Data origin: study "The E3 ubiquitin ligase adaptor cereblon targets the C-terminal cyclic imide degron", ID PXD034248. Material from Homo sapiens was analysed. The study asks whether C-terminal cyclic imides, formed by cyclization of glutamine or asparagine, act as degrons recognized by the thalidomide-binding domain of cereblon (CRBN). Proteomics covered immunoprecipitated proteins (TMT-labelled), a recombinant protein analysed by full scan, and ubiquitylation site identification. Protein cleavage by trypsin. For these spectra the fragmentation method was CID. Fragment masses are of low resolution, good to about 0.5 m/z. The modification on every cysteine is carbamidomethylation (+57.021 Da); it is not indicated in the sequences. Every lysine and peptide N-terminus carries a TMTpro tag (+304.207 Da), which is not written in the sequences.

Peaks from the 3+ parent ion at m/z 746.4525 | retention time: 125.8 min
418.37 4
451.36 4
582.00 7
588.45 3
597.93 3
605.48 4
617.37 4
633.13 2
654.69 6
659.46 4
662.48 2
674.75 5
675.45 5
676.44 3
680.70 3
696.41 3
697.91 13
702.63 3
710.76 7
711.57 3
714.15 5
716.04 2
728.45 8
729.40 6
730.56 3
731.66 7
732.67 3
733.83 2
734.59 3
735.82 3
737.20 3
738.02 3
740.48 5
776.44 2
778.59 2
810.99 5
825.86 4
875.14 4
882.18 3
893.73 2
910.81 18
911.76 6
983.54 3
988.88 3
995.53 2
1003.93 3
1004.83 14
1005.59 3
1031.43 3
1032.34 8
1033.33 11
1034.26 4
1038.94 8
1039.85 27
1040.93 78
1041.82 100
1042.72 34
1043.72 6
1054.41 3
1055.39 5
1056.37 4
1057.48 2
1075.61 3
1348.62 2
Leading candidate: LGLSTLGELKQNLSR (0.90)
Modifications: only the fixed ones
Protein's organism: Homo sapiens
Measured neutral mass: 2236.336 Da
Order taken from the database: L6-E8, L9-K10, N12-S14
Peak labels: 418.37 = b1, 582.00 = y7++, 588.45 = b3, 617.37 = y5, 675.45 = b4, 676.44 = b4 M+1, 731.66 = y10++, 776.44 = b5, 810.99 = b10++, 875.14 = b11++, 882.18 = y13++, 910.81 = y14++, 1032.34 = b14++, 1075.61 = b8